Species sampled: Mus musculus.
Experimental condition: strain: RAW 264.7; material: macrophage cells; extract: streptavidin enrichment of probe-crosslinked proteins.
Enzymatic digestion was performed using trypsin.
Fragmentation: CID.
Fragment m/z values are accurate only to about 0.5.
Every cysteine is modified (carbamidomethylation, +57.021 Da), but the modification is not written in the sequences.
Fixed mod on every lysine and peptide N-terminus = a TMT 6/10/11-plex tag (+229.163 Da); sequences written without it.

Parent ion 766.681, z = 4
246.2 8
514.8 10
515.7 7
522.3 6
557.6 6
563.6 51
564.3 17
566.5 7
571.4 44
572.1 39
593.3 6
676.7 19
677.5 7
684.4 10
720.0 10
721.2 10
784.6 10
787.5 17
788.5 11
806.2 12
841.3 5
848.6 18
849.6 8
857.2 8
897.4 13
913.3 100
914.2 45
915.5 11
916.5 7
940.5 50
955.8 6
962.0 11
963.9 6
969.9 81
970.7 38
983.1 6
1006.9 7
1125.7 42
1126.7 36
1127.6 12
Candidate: IAAGEKIPLSQEEIPLQGHAFEAR via the M+1 peak
Confidence: 0.85
Runners-up: none found
Intensity explained: 61%
Peak labels: [(246.2, "y2+"), (514.8, "b6++ or y9++"), (522.3, "y4+"), (563.6, "y10++"), (571.4, "b7++ or y15+++"), (593.3, "y5+"), (676.7, "b9++"), (684.4, "y12++"), (720.0, "b10++"), (787.5, "y7+"), (788.5, "y7+ isotope"), (841.3, "y20+++"), (848.6, "b12++"), (913.3, "b13++ or y16++"), (915.5, "y8+"), (916.5, "y8+ isotope"), (963.9, "b23+++"), (969.9, "b14++"), (1125.7, "y10+"), (1126.7, "y10+ isotope")]